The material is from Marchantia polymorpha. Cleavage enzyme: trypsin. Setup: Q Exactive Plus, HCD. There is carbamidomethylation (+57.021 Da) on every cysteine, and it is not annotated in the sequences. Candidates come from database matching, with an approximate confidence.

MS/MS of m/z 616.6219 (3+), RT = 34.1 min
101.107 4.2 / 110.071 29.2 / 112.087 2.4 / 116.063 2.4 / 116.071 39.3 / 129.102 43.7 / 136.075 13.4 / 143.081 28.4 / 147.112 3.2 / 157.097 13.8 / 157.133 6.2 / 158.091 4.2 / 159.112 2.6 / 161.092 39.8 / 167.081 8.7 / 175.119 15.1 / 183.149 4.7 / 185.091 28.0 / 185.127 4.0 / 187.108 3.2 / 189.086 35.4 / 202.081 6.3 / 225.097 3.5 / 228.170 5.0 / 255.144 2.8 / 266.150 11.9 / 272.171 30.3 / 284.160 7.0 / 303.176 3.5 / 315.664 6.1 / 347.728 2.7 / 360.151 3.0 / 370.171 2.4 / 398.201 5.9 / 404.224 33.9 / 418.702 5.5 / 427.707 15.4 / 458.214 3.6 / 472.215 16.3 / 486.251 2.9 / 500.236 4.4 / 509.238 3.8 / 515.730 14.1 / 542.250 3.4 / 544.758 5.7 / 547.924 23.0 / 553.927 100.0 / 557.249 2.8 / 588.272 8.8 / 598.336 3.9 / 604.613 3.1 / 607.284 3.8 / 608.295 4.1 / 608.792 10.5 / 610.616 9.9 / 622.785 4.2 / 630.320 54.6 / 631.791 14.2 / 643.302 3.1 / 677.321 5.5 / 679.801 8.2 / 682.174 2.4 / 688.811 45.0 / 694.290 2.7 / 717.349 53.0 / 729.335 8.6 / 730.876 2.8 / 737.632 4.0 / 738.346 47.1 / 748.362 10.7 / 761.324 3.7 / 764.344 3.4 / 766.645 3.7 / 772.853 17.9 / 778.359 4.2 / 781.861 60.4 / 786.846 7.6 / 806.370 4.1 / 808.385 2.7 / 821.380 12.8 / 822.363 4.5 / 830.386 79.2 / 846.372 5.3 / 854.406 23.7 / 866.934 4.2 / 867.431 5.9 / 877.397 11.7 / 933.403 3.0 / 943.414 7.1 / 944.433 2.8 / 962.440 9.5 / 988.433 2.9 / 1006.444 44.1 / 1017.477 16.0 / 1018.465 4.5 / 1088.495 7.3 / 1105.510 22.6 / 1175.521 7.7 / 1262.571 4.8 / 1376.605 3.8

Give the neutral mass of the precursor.
In daltons, 1846.844, from (m/z − 1.00728) × 3.

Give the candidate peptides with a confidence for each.
STPSVNSSAYHSPETQR
Assignment confidence: very strong, 99%

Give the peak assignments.
H immonium (110.07) | R-NH3 immonium (112.09) | Y immonium (136.08) | internal PS-CO (157.10) | y1-NH3 (158.09) | internal SV-CO (159.11) | a2 (161.09) | internal PS-H2O (167.08) | y1 (175.12) | internal PS (185.09) | internal SV (187.11) | b2 (189.09) | internal NS (202.08) | internal HS (225.10) | internal PSV-H2O (266.15) | internal PSV (284.16) | y2 (303.18) | y5++ (315.66) | internal NSSA (360.15) | internal PSVN (398.20) | y3 (404.22) | y7-H2O++ (418.70) | y7++ (427.71) | y8-H2O++ (500.24) | y8++ (509.24) | y9++ (544.76) | y15+++ (553.93) | b11-H2O++ (557.25) | y10++ (588.27) | precursor-H2O+++ (610.62) | y11-H2O++ (622.79) | y5 (630.32) | y11++ (631.79) | y12-H2O++ (679.80) | y12++ (688.81) | y6 (717.35) | y13-H2O++ (729.34) | y13++ (738.35) | b15-H2O++ (764.34) | y14-H2O++ (772.85) | y14++ (781.86) | y15-H2O++ (821.38) | y15++ (830.39) | y7 (854.41) | y8 (1017.48) | y9 (1088.50) | y11 (1262.57) | y12 (1376.61)
Apparently also in the isolation window: KVEEAEFEPR (2+, m/z 617.31): b2 (228.17) | y2 (272.17) | b4 (486.25) | y5 (677.32) | y6 (748.36) | y7 (877.40) | b8 (962.44) | y8 (1006.44) | y9 (1105.51)